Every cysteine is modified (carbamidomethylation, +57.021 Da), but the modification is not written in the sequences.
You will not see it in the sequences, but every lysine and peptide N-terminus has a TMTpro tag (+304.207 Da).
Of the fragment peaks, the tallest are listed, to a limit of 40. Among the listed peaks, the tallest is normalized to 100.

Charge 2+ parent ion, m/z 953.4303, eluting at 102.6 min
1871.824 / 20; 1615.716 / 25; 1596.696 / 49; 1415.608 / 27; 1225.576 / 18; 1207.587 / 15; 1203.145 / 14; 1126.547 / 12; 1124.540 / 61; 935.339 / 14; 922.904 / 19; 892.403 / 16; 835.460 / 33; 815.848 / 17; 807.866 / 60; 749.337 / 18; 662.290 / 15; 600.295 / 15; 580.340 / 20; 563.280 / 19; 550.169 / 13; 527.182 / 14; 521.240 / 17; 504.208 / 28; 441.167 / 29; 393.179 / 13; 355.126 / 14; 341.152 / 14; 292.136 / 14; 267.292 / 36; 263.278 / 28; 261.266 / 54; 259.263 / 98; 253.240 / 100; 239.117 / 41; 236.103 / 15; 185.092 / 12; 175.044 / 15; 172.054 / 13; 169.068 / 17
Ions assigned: y2 292.136, y3 393.179, y4 521.240, b2 580.340, b5 835.460, b7 1124.540, b8 1225.576, y4-17 504.208, b8-18 1207.587, b11-18 1596.696
Call: FQGPTCETCQTCL, probability 0.99
Molecular formula: C72[13C]7H125N19[15N]2O27S3 | Mass error: +3.6 ppm | Bonds covered: 7 of 12 | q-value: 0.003 | Organism: Cricetulus griseus | Neutral mass: 1904.846 Da | Stretches of unproven order: F1-Q2, G3-T5, C6-E7, C12-L13

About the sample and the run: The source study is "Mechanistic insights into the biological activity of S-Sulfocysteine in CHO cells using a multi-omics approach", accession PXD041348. Sample from Cricetulus griseus. Recorded for this sample: run type: fraction series; strain: CHO-K1 GS; material: cells; extract: tryptic peptides, high pH reversed-phase fraction; fraction: fraction 2. Peptides were produced with trypsin as the protease. The data come from timsTOF Pro.